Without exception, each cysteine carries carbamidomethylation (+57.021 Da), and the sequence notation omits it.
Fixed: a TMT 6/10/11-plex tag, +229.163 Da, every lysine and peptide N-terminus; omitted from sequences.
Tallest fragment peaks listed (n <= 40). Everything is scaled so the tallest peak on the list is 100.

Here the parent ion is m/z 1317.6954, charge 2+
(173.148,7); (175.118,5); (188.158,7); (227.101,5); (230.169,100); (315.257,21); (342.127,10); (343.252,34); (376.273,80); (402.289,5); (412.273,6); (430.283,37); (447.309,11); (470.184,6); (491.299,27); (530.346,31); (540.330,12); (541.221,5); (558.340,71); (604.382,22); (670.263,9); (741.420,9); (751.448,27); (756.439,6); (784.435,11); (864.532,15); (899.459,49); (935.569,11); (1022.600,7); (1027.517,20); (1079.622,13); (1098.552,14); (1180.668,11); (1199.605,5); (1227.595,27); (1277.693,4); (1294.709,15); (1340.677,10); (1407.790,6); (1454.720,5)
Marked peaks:
- 230.17: intact tag
- 376.27: y1
- 558.34: b3
- 899.46: b6
- 430.28: b2
- 343.25: b1
- 530.35: a3
- 751.45: y4
- 1227.60: b9
- 491.30: y2
- 604.38: y3
- 315.26: a1
- 1027.52: b7
- 864.53: y5
- 1294.71: y10
- 1098.55: b8
- 1079.62: y8
- 540.33: b3-H2O
- 935.57: y6
- 784.44: b5
- 1180.67: y9
- 1340.68: b10
- 342.13: internal PED
- 670.26: internal PEDQAE
- 1022.60: y7
- 1407.79: y11
- 756.44: a5
- 470.18: internal QPED
- 412.27: b2-H2O
- 1454.72: b11
- 1199.61: a9
- 402.29: a2
- 227.10: internal PE
- 541.22: internal PEDQA
- 1277.69: y10-NH3
Interpretation: LSQPEDQAEINTGSALFIDK
Est. probability: 0.99
Formula: C110[13C]8H190N26[15N]2O39; Theoretical neutral mass: 2633.3954 Da; Share of listed intensity explained: 95%; Neutral mass: 2633.376 Da; Stretches of unproven order: P4-E5

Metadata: Enzyme: trypsin. Dissociation method: HCD.